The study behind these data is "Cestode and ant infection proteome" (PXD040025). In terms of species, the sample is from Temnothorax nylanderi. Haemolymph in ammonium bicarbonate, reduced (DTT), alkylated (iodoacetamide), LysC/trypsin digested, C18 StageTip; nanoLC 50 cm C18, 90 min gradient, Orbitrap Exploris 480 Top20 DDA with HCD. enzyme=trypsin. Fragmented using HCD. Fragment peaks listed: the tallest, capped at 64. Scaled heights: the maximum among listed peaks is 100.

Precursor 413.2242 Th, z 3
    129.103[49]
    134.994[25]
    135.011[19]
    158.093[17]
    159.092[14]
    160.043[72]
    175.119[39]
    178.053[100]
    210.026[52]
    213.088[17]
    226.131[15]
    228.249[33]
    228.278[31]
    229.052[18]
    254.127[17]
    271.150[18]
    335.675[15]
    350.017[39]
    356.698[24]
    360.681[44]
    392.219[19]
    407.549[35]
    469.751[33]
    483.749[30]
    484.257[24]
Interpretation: RNPSAH(+57.02)FVPR [fairly high, 90%]
Formula: C54H84N20O14 | Calculated monoisotopic mass: 1236.6476 Da | Matched intensity: 33% | Cleavages seen: 6 of 9 | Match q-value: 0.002
Assigned peaks: [(175.119, "y1 +R"), (356.698, "y5(2+)"), (392.219, "y6(2+) +A"), (484.257, "y8(2+) +PS"), (271.150, "b2 +RN"), (360.681, "b6(2+)"), (483.749, "b8(2+) +FV"), (158.093, "y1-NH3"), (254.127, "b2-NH3"), (407.549, "prec-NH3(3+)")]